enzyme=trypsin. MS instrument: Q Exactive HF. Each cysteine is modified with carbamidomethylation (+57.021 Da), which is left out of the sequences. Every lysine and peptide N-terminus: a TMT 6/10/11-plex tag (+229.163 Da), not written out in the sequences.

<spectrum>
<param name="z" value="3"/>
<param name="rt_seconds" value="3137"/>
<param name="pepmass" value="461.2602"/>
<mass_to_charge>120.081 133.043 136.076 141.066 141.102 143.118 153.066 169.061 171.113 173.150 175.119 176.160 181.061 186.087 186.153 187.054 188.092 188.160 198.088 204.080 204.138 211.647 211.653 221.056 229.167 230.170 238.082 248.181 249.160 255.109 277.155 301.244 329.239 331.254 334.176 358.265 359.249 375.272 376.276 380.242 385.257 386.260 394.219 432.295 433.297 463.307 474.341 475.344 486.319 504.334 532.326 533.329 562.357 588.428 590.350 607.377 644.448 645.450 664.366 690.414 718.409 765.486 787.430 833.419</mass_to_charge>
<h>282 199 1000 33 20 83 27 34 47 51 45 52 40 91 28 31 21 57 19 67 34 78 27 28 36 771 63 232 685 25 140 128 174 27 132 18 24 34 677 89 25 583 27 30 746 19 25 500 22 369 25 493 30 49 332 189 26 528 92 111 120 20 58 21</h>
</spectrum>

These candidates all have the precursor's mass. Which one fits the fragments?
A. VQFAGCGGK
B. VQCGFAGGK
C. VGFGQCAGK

Answer: C
Matched fragment ions of the b and y series: 3 for A, 3 for B and 9 for C.

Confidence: secure, 99%
Peaks accounted for:
230.17 cleaved tag
433.30 y(2)
376.28 y(1)
386.26 b(2)
533.33 b(3)
504.33 y(3)
590.35 b(4)
120.08 Imm-F
133.04 Imm-C(cam)
329.24 b(1)
301.24 a(1)
718.41 b(5)
690.41 a(5)
664.37 y(4)
186.09 internal GQ
562.36 a(4)
359.25 y(1)-NH3
358.27 a(2)